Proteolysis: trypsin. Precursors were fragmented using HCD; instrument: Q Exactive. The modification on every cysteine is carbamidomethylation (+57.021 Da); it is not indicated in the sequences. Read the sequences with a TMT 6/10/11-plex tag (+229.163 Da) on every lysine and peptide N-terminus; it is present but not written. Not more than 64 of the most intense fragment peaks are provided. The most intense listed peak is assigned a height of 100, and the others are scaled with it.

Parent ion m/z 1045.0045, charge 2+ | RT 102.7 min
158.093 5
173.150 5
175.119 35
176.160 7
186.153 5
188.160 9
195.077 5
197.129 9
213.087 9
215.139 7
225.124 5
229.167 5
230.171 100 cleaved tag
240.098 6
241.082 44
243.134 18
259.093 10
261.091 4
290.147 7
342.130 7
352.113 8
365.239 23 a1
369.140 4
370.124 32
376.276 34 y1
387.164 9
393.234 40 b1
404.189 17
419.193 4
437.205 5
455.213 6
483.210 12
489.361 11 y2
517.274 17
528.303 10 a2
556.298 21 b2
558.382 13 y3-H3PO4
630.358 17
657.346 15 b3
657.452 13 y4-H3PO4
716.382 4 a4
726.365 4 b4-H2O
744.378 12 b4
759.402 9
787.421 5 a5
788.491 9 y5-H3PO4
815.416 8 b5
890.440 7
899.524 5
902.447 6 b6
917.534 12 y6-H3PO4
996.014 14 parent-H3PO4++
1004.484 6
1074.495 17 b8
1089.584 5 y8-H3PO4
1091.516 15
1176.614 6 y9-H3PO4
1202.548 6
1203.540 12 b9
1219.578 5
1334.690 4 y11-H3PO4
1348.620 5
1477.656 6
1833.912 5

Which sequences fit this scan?
YYTSASGDEMVS(+79.97)LK (0.99)

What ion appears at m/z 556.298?
Identity of m/z 556.298: b2 - the first 2 residues (YY), charge 1+.

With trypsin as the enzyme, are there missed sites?
None were missed.

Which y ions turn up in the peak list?
y1 and y2.

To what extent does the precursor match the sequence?
With a calculated m/z of 1045.0019, the error comes to +2.5 ppm.